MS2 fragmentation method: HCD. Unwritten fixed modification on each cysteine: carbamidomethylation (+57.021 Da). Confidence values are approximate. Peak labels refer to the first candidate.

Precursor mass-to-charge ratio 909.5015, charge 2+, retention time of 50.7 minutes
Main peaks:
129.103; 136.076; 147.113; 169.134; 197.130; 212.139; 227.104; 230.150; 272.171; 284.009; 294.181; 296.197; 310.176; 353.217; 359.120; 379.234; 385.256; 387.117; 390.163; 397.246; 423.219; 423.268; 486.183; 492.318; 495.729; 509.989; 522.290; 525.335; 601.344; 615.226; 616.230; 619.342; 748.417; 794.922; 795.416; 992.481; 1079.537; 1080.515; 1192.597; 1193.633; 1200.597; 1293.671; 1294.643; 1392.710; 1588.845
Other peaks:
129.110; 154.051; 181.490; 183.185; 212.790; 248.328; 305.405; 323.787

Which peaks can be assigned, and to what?
147.113	y1 +K
310.176	y2 +Y
423.268	y3 +L
748.417	y6 +PDI
992.481	y8 +DE
1079.537	y9 +S
1192.597	y10 +I
1293.671	y11 +T
1392.710	y12 +V
1588.845	y14 +PV
794.922	y14++
230.150	b2 +TK
525.335	b5 +PVV
129.103	y1-H2O
212.139	b2-H2O
296.197	internal PVV
397.246	internal PVVT
136.076	imm(Y)

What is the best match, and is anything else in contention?
TKPVVTISDEPDILYK
Confidence: firm

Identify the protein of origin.
Small ribosomal subunit protein uS10m (MRPS10, P82664), residues 59 to 74.

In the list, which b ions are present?
b2 and b5.

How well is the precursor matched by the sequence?
Theoretical m/z = 909.4984, thus error = +3.4 ppm.

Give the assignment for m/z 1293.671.
Ion y11 is the peak at m/z 1293.671: the last 11 residues (TISDEPDILYK), charge 1+.